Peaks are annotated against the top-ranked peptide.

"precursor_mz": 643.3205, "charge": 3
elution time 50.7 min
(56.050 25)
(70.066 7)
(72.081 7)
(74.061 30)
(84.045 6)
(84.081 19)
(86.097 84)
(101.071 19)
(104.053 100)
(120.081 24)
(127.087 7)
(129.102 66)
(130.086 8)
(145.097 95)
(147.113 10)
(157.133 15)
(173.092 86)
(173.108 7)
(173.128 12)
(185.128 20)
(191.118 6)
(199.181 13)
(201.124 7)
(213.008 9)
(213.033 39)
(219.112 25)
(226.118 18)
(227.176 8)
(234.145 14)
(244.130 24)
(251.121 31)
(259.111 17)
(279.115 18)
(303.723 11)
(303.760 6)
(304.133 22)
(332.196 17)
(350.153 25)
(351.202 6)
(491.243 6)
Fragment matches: 147.113 y1+; 74.061 y1++; 234.145 y2+; 491.243 y4+; 173.092 b2+; 304.133 b3+; 129.102 y1-H2O+; 130.086 y1-NH3+; 145.097 a2+; 157.133 int AL-CO; 185.128 int AL; 191.118 int FA-CO; 199.181 int LL-CO; 219.112 int FA; 227.176 int LL; 244.130 int DK; 251.121 int MF-CO; 279.115 int MF; 332.196 int FAL; 350.153 int AMF; 70.066 immonium P; 84.045 immonium E-H2O; 84.081 immonium K-NH3; 86.097 immonium L/I; 101.071 immonium Q; 104.053 immonium M; 120.081 immonium F
Rank 1: TAMFALLDKPGYEEQSK - 90%
Molecular formula: C86H134N20O28S; Calculated monoisotopic mass: 1926.9397 Da; Mass error: -0.0 ppm; Intensity explained: 82%; Protein: Glucose-6-phosphate isomerase (pgi, A0ABM9N0D9); Location: 424-440; Measured neutral mass: 1926.940 Da

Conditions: Sample source (organism): Fructobacillus tropaeoli. Sample details: strain: CRL 2034; material: cell-free extract; medium: MRSf; time: 24 h growth; extract: size-exclusion chromatography selenium peak fraction, trypsin digest. Digested with trypsin. MS/MS on Q Exactive HF, fragmentation by HCD.